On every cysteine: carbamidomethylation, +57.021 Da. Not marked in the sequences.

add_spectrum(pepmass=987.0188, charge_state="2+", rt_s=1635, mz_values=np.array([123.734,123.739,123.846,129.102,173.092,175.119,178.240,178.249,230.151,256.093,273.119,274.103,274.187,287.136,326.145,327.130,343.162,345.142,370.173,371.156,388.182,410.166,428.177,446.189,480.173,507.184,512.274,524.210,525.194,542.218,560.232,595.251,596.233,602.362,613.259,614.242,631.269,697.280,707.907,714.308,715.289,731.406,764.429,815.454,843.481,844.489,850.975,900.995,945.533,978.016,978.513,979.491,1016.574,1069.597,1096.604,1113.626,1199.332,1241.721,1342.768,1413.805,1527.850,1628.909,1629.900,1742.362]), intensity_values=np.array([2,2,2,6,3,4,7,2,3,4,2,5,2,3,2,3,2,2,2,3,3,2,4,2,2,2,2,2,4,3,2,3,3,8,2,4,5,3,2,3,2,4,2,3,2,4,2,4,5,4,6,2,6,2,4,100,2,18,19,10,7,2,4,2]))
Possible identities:
  GN(+0.98)TATNATKPATLETGAVVR (very likely, 95%)
Modified residues: deamidation on N2
Molecular formula: C82H141N25O31
Precursor error: +0.3 ppm
Explained intensity: 79%
Backbone bonds with an ion: 15 of 19
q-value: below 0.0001
Taxon: Prevotella intermedia
Neutral mass: 1972.023 Da
Order not fixed by the main ion series: G1-N2, T15-V18
Explained peaks: 173.092 int. TA | 175.119 y1 | 230.151 int. TK | 256.093 b3-H2O | 274.103 b3 | 274.187 y2 | 287.136 int. ATN | 327.130 b4-H2O | 345.142 b4 | 388.182 int. TATN | 428.177 b5-H2O | 446.189 b5 | 512.274 int. PATLE | 542.218 b6-H2O | 560.232 b6 | 602.362 y6 | 613.259 b7-H2O | 614.242 b7-NH3 | 631.269 b7 | 714.308 b8-H2O | 715.289 b8-NH3 | 731.406 y7 | 764.429 y15²⁺ | 844.489 y8 | 900.995 y18²⁺ | 945.533 y9 | 978.016 prec-H2O²⁺ | 978.513 prec-NH3²⁺ | 1016.574 y10 | 1096.604 y11-NH3 | 1113.626 y11 | 1241.721 y12 | 1342.768 y13 | 1413.805 y14 | 1527.850 y15 | 1628.909 y16 | 1629.900 y16+i

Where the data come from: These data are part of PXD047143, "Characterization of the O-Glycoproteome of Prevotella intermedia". Sampled organism(s): Prevotella intermedia ATCC 25611 = DSM 20706. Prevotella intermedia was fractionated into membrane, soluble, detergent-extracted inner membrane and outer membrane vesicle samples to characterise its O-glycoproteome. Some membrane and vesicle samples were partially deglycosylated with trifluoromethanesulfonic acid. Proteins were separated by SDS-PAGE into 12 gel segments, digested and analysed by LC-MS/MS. Sample conditions: strain: ATCC 25611. Protein digestion was performed with trypsin. Spectra from Orbitrap Fusion Lumos, fragmentation method HCD.